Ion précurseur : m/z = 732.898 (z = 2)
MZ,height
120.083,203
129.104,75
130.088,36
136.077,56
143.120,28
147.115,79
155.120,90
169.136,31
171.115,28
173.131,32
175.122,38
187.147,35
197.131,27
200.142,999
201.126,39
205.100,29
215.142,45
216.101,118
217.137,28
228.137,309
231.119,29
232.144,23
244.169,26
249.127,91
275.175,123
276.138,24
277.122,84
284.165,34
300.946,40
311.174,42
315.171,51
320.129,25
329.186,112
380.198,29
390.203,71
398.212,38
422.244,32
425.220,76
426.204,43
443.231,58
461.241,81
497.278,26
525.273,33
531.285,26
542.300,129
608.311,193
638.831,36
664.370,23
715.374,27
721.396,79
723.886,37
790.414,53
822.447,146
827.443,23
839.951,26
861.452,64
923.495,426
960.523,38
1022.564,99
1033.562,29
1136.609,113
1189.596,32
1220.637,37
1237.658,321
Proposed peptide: [+57.0215]-GITNVTTIFADGAK
Estimated confidence: tentative
Runners-up: none close
Measured neutral mass: 1463.781 Da
Interpreted peaks:
- a2, 200.142
- y9, 923.495
- y12, 1237.658
- b2, 228.137
- immonium F, 120.083
- y6, 608.311
- y8, 822.447
- b5, 542.300
- y3, 275.175
- int. TN, 216.101
- y11, 1136.609
- b3, 329.186
- y10, 1022.564
- y5, 461.241
- y7, 721.396
- y1, 147.115
- b4-H2O, 425.220
- y1-H2O, 129.104
- y4, 390.203
- b4, 443.231
- int. TNV, 315.171
- int. IT, 215.142
- b4-NH3, 426.204
- b3-H2O, 311.174
- y2-NH3, 201.126
- p-H2O²⁺, 723.886
- y12-NH3, 1220.637
- y1-NH3, 130.088
- int. IT-CO, 187.147
- b5-NH3, 525.273
- int. IT-H2O, 197.131

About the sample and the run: Experimental condition: material: bacterial cells; medium: meat simulation medium; time: exponential growth phase. The protease here was trypsin. Instrument: Q Exactive HF-X; fragmentation: HCD.